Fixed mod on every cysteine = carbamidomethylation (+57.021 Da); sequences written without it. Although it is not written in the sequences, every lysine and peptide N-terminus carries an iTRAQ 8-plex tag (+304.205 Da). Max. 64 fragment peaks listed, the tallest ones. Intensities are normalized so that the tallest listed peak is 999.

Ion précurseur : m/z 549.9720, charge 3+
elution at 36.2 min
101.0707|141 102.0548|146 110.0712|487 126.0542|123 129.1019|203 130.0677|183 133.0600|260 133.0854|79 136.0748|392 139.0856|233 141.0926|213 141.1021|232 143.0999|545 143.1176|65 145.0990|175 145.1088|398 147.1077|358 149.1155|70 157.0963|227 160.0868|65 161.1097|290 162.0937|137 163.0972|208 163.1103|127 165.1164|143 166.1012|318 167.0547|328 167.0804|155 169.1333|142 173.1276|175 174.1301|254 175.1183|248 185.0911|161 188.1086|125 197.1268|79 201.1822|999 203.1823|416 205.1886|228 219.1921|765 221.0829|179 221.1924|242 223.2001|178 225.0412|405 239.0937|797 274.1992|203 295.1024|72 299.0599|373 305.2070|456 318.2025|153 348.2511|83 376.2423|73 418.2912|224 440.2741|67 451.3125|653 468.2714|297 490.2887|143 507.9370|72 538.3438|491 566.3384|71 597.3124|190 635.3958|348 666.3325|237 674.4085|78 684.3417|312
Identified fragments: 451.31 = y(1)+, 538.34 = y(2)+, 305.21 = cleaved tag, 136.07 = Y immonium, 635.40 = y(3)+, 684.34 = b(3)+, 468.27 = b(1)+, 666.33 = b(3)-H2O+, 597.31 = b(2)+, 318.20 = y(3)++, 102.05 = E immonium, 440.27 = a(1)+
Matches:
* YESLTDPSK, probability 99%
Chemical formula: C59[13C]14H118N16[15N]2O24 | Calculated monoisotopic mass: 1646.8977 Da | Precursor error: -2.1 ppm | Explained intensity: 23% | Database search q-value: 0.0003 | From protein: Heat shock protein 83 (Hsp83, P02828) | Residues: 49-57 | Species: Drosophila melanogaster | Measured neutral mass: 1646.894 Da | Order not fixed by the main ion series: L4-D6

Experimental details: Organism: Drosophila melanogaster. Male reproductive systems (testis, accessory gland, ejaculatory duct and bulb) dissected; proteins extracted, digested, iTRAQ-labelled, phosphopeptides enriched with TiO2; LC-MS/MS on Q Exactive HF. Sample conditions: material: male reproductive system (testis, accessory gland, ejaculatory duct, ejaculatory bulb); extract: TiO2 phosphopeptide enrichment; mixed conditions: Wolbachia wMel-infected and uninfected males, 3 replicates each. Peptides were generated by digestion with trypsin. Acquisition: HCD on Q Exactive HF.